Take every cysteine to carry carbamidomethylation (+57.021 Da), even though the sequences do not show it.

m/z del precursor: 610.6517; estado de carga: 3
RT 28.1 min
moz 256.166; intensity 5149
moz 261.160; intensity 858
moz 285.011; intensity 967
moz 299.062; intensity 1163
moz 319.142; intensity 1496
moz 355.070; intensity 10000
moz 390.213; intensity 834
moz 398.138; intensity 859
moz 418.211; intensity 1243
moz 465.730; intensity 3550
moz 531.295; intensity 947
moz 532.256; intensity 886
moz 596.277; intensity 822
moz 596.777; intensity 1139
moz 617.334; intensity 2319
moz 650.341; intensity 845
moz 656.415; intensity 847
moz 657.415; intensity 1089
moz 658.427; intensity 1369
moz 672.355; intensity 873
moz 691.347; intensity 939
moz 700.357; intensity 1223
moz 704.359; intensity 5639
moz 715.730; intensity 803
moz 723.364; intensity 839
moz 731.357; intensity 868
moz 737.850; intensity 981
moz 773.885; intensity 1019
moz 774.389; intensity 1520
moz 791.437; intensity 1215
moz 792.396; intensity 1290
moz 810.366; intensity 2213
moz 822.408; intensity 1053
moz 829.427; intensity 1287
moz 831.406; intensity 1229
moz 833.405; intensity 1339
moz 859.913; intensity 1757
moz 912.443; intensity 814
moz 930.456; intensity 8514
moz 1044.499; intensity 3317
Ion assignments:
m/z 617.334: y7
m/z 704.359: y8 +S
m/z 833.405: y9 +E
m/z 930.456: y10 +P
m/z 465.730: y10^2
m/z 1044.499: y11 +N
m/z 731.357: y15^2
m/z 256.166: b3 +GVV
m/z 912.443: y10-H2O
m/z 319.142: int(GFN)
m/z 418.211: int(GFNV)
Best hit: GVVLGFNVNPESGAEAAAK
P(correct): 0.90
Alternative assignments: none in contention
Calculated monoisotopic mass: 1828.9319 Da
Intensity explained: 46%
Cleavages seen: 7 of 18
Species: Myxococcus xanthus
Measured neutral mass: 1828.933 Da

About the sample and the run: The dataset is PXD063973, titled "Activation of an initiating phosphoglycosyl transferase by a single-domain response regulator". Biological source: Myxococcus xanthus DK 1622. The sample: strain: DK1622 background; material: cells. Protein cleavage by trypsin. Instrument: Orbitrap Exploris 480 (fragmentation by HCD).